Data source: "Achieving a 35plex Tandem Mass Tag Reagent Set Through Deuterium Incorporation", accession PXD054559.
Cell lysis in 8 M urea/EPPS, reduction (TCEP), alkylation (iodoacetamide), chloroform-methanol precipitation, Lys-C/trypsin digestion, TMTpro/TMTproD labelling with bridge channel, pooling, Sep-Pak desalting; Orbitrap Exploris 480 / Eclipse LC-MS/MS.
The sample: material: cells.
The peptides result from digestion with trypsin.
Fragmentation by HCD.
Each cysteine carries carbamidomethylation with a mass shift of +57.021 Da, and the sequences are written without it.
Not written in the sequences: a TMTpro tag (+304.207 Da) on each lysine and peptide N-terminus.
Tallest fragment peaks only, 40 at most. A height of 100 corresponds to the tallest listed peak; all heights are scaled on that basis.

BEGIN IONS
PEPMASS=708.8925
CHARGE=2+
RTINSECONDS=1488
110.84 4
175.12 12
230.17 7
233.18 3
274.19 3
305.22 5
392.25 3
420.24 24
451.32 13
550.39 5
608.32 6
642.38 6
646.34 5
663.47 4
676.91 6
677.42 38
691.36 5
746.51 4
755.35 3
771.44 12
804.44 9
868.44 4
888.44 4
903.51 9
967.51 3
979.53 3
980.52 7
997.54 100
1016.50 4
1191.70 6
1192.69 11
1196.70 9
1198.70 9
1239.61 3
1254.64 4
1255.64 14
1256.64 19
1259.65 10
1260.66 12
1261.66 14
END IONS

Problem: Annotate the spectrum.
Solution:
mz,ion
175.12,y(1) +R
771.44,y(7)
997.54,y(9) +PE
420.24,b(1) +D
646.34,b(3) +PE
888.44,b(6) +GGQ
1016.50,b(7) +Q
979.53,y(9)-H2O
980.52,y(9)-NH3
392.25,a(1)
305.22,cleaved tag

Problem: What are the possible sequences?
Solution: DPEGGQQLLR, probability 99%

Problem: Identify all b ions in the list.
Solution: b1, b3, b6 and b7.

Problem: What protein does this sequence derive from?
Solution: Isoform 4 of Tubulin epsilon and delta complex protein 1 (TEDC1, Q86SX3-4), residues 44 to 53.

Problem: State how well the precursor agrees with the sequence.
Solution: The calculated m/z is 708.8919, so the error is +0.8 ppm.

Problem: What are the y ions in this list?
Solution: y1, y7 and y9.